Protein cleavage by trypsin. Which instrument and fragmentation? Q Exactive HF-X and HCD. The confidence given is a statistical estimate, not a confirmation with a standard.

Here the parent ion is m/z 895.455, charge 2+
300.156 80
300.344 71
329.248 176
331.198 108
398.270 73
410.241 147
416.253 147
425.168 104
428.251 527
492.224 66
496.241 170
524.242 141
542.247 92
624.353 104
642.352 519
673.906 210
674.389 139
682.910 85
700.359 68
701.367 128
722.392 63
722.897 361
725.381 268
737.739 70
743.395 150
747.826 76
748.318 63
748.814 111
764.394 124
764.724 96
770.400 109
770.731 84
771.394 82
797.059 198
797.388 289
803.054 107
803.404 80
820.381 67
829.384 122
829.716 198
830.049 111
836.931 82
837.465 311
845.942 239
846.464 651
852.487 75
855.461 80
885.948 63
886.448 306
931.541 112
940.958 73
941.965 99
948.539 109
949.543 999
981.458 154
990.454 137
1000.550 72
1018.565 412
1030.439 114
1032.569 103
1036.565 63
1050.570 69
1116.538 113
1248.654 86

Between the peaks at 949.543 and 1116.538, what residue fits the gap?
Observed 166.995, residue mass 166.998, matched to serine (S) with phosphorylation.

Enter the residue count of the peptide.
The peptide is 15 residues long.

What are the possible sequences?
ETDPVK[+4.0251]S[+79.9663]PPLPEHQK[+4.0251]
Estimated confidence: secure

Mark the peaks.
- 329.25: int PVK[+4.0251]
- 416.25: y3
- 425.17: b4-H2O
- 492.22: int PEHQ
- 524.24: b5-H2O
- 542.25: b5
- 642.35: y5
- 673.91: y12-H3PO4²⁺
- 722.90: y12²⁺
- 743.40: b7-H3PO4
- 771.39: b14-H3PO4²⁺
- 820.38: b14²⁺
- 846.46: p-H3PO4²⁺
- 852.49: y7
- 886.45: p-H2O²⁺
- 931.54: y8-H2O
- 949.54: y8
- 1018.57: y9-H3PO4
- 1050.57: b10-H3PO4
- 1116.54: y9
- 1248.65: y10

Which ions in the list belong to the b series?
b5 and b14.

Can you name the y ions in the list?
y3, y5, y7, y8, y9, y10 and y12.

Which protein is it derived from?
Chromosome alignment-maintaining phosphoprotein 1 (CHAMP1, Q96JM3), residues 102 to 116.

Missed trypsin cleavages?
No site was missed.